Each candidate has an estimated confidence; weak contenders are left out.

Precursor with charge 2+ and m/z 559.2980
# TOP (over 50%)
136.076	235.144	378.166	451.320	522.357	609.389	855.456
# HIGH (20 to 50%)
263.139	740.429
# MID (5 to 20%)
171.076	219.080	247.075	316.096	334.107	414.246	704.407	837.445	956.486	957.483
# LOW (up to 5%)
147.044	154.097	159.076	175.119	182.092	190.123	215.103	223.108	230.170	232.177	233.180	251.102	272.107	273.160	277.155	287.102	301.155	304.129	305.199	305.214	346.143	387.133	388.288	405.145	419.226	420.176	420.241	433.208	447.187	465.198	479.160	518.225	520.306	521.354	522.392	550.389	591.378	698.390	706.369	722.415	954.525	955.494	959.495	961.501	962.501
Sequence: YVDMSAK(+304.21)
Match probability: 99%
Molecular formula: C43[13C]7H81N9[15N]2O15S
Matched intensity: 85%
Source protein: ATP synthase peripheral stalk subunit OSCP, mitochondrial (Atp5po, Q9DB20)
Residues: 193-199
Protein's organism: Mus musculus
Precursor neutral mass: 1116.581 Da
Labelled peaks:
| m/z | ion |
|---|---|
| 451.320 | y1 |
| 522.357 | y2 |
| 609.389 | y3 |
| 740.429 | y4 |
| 855.456 | y5 |
| 954.525 | y6 |
| 263.139 | b2 |
| 378.166 | b3 |
| 591.378 | y3-18 |
| 722.415 | y4-18 |
| 837.445 | y5-18 |
| 419.226 | y5-18^2+ |
| 235.144 | a2 |
| 159.076 | internal-SA |
| 215.103 | internal-VD |
| 219.080 | internal-MS |
| 247.075 | internal-DM |
| 316.096 | internal-DMS-18 |
| 334.107 | internal-DMS |
| 346.143 | internal-VDM |
| 405.145 | internal-DMSA |
| 136.076 | immonium Y |
| 305.214 | intact tag |

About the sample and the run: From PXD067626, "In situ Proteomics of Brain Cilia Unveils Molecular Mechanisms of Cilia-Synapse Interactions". The sample is from Mus musculus. Proteins were digested with trypsin. The fragmentation method was HCD.